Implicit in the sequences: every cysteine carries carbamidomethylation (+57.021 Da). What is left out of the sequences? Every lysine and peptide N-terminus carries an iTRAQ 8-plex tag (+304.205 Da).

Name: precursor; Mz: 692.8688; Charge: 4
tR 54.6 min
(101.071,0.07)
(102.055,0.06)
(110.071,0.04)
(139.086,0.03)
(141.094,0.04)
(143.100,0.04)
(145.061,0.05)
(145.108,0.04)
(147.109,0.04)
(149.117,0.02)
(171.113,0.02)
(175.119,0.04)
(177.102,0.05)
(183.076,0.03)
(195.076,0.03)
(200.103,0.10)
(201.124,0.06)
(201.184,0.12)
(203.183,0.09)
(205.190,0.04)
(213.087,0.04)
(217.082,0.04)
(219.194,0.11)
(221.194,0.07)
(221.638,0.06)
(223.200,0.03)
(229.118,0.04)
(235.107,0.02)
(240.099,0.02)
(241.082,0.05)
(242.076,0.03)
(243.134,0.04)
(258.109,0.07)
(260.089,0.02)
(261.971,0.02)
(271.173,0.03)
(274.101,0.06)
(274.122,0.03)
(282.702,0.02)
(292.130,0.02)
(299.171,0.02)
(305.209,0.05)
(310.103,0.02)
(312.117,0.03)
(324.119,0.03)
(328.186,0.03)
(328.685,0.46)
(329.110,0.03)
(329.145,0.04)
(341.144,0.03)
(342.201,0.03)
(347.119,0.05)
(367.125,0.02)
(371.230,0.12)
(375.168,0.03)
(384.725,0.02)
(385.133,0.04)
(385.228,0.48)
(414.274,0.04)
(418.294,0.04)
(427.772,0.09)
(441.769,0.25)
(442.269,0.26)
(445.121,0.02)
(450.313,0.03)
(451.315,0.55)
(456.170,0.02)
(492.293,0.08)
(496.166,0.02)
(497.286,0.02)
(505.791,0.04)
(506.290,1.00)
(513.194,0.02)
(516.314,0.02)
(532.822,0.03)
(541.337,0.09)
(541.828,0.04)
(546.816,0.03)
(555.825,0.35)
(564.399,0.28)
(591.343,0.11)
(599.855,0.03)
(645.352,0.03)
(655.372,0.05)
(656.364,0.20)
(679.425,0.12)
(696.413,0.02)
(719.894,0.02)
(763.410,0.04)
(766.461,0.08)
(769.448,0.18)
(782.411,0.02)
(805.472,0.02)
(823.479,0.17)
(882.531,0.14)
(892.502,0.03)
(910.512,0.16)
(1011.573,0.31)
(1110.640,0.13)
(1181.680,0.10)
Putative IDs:
  HVDLLEVAQETDGFSGSDLK [high]
Mods: only the fixed ones
Chemical formula: C107[13C]14H194N30[15N]2O41
Monoisotopic mass: 2767.4490 Da
Matched intensity: 78%
Backbone bonds with an ion: 16 of 19
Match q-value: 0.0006
Source protein: Outer mitochondrial transmembrane helix translocase (Atad1, Q505J9)
Order taken from the database: T11-F14
Identified fragments: 506.290 [b6 2+]; 451.315 [y1]; 385.228 [b4 2+]; 328.685 [b3 2+]; 555.825 [b7 2+]; 1011.573 [b6]; 564.399 [y2]; 442.269 [b1]; 441.769 [b5 2+]; 656.364 [b3]; 769.448 [b4]; 823.479 [y5]; 910.512 [y6]; 882.531 [b5]; 1110.640 [b7]; 679.425 [y3]; 591.343 [b8 2+]; 1181.680 [b8]; 200.103 [internal AQ]; 541.337 [b2]; 766.461 [y4]; 258.109 [internal QE]; 101.071 [immonium Q]; 102.055 [immonium E]; 221.638 [b1 2+]; 274.101 [internal TDG]; 201.124 [internal DL-CO]; 305.209 [intact tag]; 145.061 [internal SG]; 347.119 [internal SGSD]; 655.372 [b9 2+]; 217.082 [internal TD]; 110.071 [immonium H]; 329.145 [internal AQE]; 229.118 [internal DL]; 243.134 [internal LE]; 414.274 [a1]; 342.201 [internal DLL]; 242.076 [internal GSD-H2O]; 274.122 [internal GFS-H2O]; 892.502 [y6-H2O]; 271.173 [b2 2+]; 328.186 [internal VDL]; 546.816 [b7-H2O 2+]; 235.107 [internal FS]; 719.894 [b10 2+]; 805.472 [y5-H2O]; 171.113 [internal VA]; 292.130 [internal GFS]; 497.286 [b6-H2O 2+]; 299.171 [internal VAQ]; 240.099 [internal QE-H2O]; 260.089 [internal GSD]; 282.702 [y2 2+]

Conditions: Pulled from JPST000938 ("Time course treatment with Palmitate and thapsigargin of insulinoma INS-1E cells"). The specimen is from Rattus rattus. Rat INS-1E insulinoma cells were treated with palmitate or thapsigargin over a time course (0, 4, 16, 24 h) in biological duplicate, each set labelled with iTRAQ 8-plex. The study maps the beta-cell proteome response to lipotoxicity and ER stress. Digestion of the proteins employed trypsin. The fragmentation method was HCD, and the measurements were made on LTQ Orbitrap Velos.